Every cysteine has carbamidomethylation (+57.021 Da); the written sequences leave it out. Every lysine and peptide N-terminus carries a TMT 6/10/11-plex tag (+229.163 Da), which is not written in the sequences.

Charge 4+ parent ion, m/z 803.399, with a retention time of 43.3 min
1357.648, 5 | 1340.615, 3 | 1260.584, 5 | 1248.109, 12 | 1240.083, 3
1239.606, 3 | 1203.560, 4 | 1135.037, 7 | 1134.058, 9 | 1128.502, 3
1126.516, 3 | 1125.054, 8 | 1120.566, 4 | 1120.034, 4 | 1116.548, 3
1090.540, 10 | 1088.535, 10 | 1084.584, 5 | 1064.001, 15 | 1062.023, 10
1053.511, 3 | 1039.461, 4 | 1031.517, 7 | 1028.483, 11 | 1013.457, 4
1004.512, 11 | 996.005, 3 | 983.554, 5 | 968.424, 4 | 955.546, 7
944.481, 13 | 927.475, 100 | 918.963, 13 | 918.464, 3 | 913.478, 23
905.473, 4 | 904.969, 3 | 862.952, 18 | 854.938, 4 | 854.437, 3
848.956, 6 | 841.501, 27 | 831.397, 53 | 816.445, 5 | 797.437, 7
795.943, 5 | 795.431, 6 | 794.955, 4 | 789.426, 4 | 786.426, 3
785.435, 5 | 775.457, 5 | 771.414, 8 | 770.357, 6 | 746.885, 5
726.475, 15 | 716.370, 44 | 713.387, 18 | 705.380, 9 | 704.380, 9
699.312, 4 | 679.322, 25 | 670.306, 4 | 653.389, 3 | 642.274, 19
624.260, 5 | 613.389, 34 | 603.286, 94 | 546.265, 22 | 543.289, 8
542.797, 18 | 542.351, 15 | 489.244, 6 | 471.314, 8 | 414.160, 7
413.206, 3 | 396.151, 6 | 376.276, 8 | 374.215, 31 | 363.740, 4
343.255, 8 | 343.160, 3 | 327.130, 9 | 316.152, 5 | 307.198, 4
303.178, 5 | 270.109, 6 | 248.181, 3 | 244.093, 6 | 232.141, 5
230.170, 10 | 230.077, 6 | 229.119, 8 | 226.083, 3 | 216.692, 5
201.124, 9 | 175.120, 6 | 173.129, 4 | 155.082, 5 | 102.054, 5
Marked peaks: y1 +R 175.120 | y2 +G 232.141 | y3 +A 303.178 | y4 +A 374.215 | y5 +D 489.244 | y6 +G 546.265 | y7 +G 603.286 | y8 +L 716.370 | y9 +D 831.397 | y10 +L 944.481 | y11 +S 1031.517 | y12 +G 1088.535 | y13 +N[Deamidated] 1203.560 | y14 +G 1260.584 | y15 +P 1357.648 | y15(2+) 679.322 | y22(2+) 1028.483 | y23(2+) +A 1064.001 | b1 +L 343.255 | b2 +Q 471.314 | b3 +A 542.351 | b4 +A 613.389 | b5 +L 726.475 | b6 +D 841.501 | b7 +N 955.546 | b8 +E 1084.584 | b12(2+) 713.387 | b14(2+) +PA 797.437 | b15(2+) +M 862.952 | b16(2+) +E 927.475 | b18(2+) +PG 1004.512 | b19(2+) +N[Deamidated] 1062.023 | b20(2+) +G 1090.540 | b21(2+) +S 1134.058 | b23(2+) +LD 1248.109 | y15-NH3 1340.615 | b12-H2O(2+) 704.380 | b15-NH3(2+) 854.437 | b16-H2O(2+) 918.464 | b16-NH3(2+) 918.963 | b18-NH3(2+) 996.005 | b19-NH3(2+) 1053.511 | b21-H2O(2+) 1125.054 | b23-NH3(2+) 1239.606 | internal PG 155.082 | internal SL-CO 173.129 | internal SL 201.124 | internal NE-H2O 226.083 | internal LD 229.119 | internal DN 230.077 | internal NE 244.093 | internal PGN[Deamidated] 270.109 | internal SLD 316.152 | internal PGN[Deamidated]G 327.130 | internal LDN 343.160 | internal PGN[Deamidated]GS 414.160 | imm(E) 102.054 | intact tag 230.170 | b15-NH3(2+) iso1 854.938
Call: LQAALDNEAGGRPAMEPGN[Deamidated]GSLDLGGDAAGR (0.99)
Modifications: deamidation on N19; Molecular formula: C129[13C]4H217N40[15N]O49S; From protein: Heterogeneous nuclear ribonucleoprotein U (Hnrnpu, Q6IMY8); Species: Rattus norvegicus; Order not shown by the fragments: G10-R12, P13-A14

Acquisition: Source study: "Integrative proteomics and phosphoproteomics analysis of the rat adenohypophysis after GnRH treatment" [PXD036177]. The biological material was derived from Rattus norvegicus. Conditions of this sample: material: adenohypophysis; multiplexed conditions: negative control and GnRH (gonadorelin) treated. Proteolytic enzyme: trypsin. The peptide ions were fragmented by HCD; the mass spectrometer was Q Exactive HF.